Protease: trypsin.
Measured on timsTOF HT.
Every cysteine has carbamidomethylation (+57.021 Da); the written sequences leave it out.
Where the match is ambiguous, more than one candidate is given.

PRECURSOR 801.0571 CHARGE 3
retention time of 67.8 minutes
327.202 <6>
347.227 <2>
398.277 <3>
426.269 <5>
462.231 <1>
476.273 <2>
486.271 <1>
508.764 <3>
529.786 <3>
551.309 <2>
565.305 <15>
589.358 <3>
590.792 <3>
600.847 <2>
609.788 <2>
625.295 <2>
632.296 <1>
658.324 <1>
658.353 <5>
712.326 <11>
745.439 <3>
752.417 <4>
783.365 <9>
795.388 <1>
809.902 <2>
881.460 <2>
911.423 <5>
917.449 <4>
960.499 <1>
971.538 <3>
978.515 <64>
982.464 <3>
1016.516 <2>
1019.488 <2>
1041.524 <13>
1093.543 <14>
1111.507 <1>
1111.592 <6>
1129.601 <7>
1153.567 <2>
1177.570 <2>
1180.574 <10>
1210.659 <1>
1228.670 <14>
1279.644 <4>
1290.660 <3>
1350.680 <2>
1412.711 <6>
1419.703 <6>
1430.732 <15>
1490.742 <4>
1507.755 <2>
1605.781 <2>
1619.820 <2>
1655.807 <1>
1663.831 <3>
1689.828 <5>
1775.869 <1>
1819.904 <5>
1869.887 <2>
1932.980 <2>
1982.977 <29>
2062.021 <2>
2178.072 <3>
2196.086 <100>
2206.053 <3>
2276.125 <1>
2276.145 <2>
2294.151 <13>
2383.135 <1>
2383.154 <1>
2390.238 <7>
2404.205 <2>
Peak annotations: y18 (1982.98), y6 (712.33), y7 (783.37), b13 (1419.70), b16 (1689.83), y8 (911.42), b14 (1490.74), y9 (982.46), b12 (1290.66), b11 (1177.57), y5 (625.30), b15 2+ (809.90), y17 (1869.89), y10 (1111.51), y4 (462.23), precursor-NH3 3+ (795.39)
Sequence: FDVGLSDKTDVLEAQASYDTAR 90%
Chemical formula: C103H161N27O39 | Calculated mass: 2400.1445 Da | Error: +2.1 ppm | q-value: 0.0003 | Precursor neutral mass: 2400.149 Da